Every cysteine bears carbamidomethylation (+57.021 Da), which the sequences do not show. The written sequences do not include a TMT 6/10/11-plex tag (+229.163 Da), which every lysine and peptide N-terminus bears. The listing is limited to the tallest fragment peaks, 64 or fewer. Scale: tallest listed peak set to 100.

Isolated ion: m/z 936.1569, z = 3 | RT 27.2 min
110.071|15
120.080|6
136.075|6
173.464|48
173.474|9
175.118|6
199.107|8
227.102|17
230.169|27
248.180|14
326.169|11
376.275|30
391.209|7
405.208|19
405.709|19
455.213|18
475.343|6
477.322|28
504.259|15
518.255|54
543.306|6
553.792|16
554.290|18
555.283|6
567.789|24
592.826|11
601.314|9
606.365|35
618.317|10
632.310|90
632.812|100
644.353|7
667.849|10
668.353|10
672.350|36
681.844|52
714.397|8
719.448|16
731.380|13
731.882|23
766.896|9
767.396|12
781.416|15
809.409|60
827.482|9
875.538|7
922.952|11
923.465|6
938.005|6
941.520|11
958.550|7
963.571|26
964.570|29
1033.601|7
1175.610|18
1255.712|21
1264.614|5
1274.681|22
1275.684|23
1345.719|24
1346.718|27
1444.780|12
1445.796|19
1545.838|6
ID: NAQEHPEVEVVAVN(-nh3)DPFIETK
Confidence in the match: 75%
Alternative assignments: none of these (25%)
Observed mass: 2805.449 Da
Peak annotations: 110.071 = Imm-H; 120.080 = Imm-F; 199.107 = internal PE-CO; 227.102 = internal PE; 230.169 = intact tag; 326.169 = internal PEV; 376.275 = y1; 405.208 = b5++; 405.709 = b5++ iso1; 455.213 = internal PEVE; 477.322 = y2; 518.255 = b7++; 543.306 = b3; 567.789 = b8++; 606.365 = y3; 632.310 = b9++; 632.812 = b9++ iso1; 644.353 = a4; 672.350 = b4; 681.844 = b10++; 719.448 = y4; 731.380 = b11++; 766.896 = b12++; 767.396 = b12++ iso1; 781.416 = a5; 809.409 = b5; 963.571 = y6; 964.570 = y6 iso1; 1175.610 = y8; 1274.681 = y9; 1275.684 = y9 iso1; 1345.719 = y10; 1346.718 = y10 iso1; 1444.780 = y11; 1445.796 = y11 iso1

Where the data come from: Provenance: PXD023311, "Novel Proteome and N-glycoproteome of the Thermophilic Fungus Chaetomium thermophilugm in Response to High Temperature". The sample was taken from Thermochaetoides thermophila. Recorded for this sample: strain: CGMCC 3.17990; material: mycelium; medium: CCM medium; time: 3 days growth; temperature: 30, 50 and 55 °C mixed in one TMT set; fraction: 7. Proteins were digested with trypsin. Acquired on Q Exactive Plus with HCD.